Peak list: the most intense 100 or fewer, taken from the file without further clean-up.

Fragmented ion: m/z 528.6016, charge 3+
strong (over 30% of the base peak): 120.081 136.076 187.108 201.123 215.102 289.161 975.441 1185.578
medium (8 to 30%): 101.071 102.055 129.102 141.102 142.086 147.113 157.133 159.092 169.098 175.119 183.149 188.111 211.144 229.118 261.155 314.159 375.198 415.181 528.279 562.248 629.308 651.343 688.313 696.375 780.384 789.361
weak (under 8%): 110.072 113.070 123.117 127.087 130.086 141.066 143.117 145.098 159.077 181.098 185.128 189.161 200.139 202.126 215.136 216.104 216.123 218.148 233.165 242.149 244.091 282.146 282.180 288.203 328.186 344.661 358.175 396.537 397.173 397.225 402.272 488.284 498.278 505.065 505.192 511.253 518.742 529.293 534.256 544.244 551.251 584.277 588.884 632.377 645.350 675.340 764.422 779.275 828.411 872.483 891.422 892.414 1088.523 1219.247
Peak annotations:
* 175.119 = y1
* 289.161 = y2
* 551.251 = y4
* 688.313 = y5
* 344.661 = y5++
* 789.361 = y6
* 975.441 = y7
* 1088.523 = y8
* 1185.578 = y9
* 215.102 = b2
* 328.186 = b3
* 187.108 = a2
* 141.102 = int AP-CO
* 157.133 = int IA-CO
* 169.098 = int AP
* 183.149 = int PL-CO
* 185.128 = int IA
* 211.144 = int PL
* 282.180 = int IAP
* 397.225 = int PLW
* 110.072 = Imm-H
* 120.081 = Imm-F
* 159.092 = Imm-W
* 188.111 = a2 13C
* 216.104 = b2 13C
Peptide: DVIAPLWTHFDNR (confidence 0.99)
Modified residues: none
Molecular formula: C73H106N20O20
Monoisotopic mass: 1582.7892 Da
Cleavages seen: 10 of 12
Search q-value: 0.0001
Precursor neutral mass: 1582.783 Da
Residues the ladder does not order: D1-V2, F10-D11

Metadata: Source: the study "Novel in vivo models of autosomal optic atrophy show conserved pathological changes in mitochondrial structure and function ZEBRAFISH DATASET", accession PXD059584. Organism of origin: Danio rerio. Sample conditions: material: larval heads. Digest: trypsin. Acquisition was done on Q Exactive. Peaks come from MaxQuant's processed lists, in which most multiply charged fragments are given as 1+.